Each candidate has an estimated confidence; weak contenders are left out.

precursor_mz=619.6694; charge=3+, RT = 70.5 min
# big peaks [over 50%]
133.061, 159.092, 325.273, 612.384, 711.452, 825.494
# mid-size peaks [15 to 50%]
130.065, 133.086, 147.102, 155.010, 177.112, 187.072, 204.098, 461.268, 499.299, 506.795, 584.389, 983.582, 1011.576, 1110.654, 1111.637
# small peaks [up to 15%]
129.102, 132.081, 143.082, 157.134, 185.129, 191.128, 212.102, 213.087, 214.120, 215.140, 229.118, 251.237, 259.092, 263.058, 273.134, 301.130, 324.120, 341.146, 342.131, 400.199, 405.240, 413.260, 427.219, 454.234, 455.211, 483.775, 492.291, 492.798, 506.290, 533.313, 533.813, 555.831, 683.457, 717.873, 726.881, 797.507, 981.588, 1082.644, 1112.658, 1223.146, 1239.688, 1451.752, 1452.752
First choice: ARVTALVNWVQ[+0.9840]Q[+0.9840]TLAAN, probability 60% or ARVTALVNWVQ[+0.9840]QTLAAN isolated at M+1, probability 35%
The extra dalton could be deamidation or an isotope peak.
From protein: Chymotrypsinogen A (P00766)
Assigned peaks, assuming the first:
y(1) 133.061
int(AA) 143.082
int(AL-CO) 157.134
immonium W 159.092
int(AL) 185.129
y(2)-NH3 187.072
y(2) 204.098
int(VN) 214.120
int(TL) 215.140
int(VQ[+0.9840]) 229.118
int(Q[+0.9840]Q[+0.9840]) 259.092
int(NW-CO) 273.134
int(NW) 301.130
int(VNW) 400.199
b(5) 499.299
b(9)²⁺ 506.290
a(6) 584.389
b(6) 612.384
a(7) 683.457
b(7) 711.452
b(13)-NH3²⁺ 726.881
b(8) 825.494
a(9) 983.582
b(9) 1011.576
b(11) 1239.688
b(13)-NH3 1452.752

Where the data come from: Organism of origin: Mus musculus. Sf9 culture medium purified by SP Sepharose and Superdex 200 chromatography, SDS-PAGE with Coomassie stain, in-gel digestion (trypsin, Asp-N+trypsin or trypsin+chymotrypsin), LC-MS/MS on Q Exactive. Sample details: strain: Sf9 cells; material: purified protein from culture medium (gel band); genotype: expression of mouse Gm11437-FLAG-His; extract: in-gel digestion. The proteins had been digested by chymotrypsin. The instrument in this experiment was Q Exactive.